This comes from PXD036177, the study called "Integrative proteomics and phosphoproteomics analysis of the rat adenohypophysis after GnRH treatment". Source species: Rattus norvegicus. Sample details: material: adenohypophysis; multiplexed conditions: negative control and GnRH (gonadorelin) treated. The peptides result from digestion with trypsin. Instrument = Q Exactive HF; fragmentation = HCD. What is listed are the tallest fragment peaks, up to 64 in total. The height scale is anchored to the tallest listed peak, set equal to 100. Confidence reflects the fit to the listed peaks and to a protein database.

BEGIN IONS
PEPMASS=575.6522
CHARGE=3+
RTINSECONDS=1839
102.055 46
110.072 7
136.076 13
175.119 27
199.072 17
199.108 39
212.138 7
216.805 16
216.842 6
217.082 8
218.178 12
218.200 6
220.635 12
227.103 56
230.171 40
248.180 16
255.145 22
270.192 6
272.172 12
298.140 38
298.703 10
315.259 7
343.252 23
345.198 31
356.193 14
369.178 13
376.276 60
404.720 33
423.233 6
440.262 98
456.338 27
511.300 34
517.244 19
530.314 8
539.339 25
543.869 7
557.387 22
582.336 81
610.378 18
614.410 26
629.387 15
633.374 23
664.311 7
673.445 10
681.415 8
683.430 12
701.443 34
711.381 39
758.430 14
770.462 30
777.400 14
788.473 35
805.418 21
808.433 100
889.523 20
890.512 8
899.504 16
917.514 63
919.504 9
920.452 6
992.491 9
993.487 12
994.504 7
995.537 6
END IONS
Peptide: (+229.16)-ILTGSSEPEAAPAPR
Match confidence: very high
Theoretical neutral mass: 1723.9308 Da
Precursor error: +2.3 ppm
Explained intensity: 72%
Backbone bonds with an ion: 13 of 14
Protein match: ProSAAS (Pcsk1n, Q9QXU9)
Protein positions: 202-216
Protein's organism: Rattus norvegicus
Order not shown by the fragments: P12-A13
Fragment matches:
y(1): 175.119
y(2): 272.172
y(4): 440.262
y(4)++: 220.635
y(5): 511.300
y(6): 582.336
y(7): 711.381
y(7)++: 356.193
y(8): 808.433
y(8)++: 404.720
b(1): 343.252
b(2): 456.338
b(3): 557.387
b(4): 614.410
b(5): 701.443
b(6): 788.473
b(7): 917.514
y(2)-NH3: 255.145
y(4)-NH3: 423.233
y(9)-NH3: 920.452
b(5)-H2O: 683.430
b(6)-H2O: 770.462
b(7)-H2O: 899.504
a(1): 315.259
a(5): 673.445
a(7): 889.523
int(SE-H2O): 199.072
int(EP-CO): 199.108
int(SE): 217.082
int(EP): 227.103
int(PEA): 298.140
int(PEAA): 369.178
immonium E: 102.055
cleaved tag: 230.171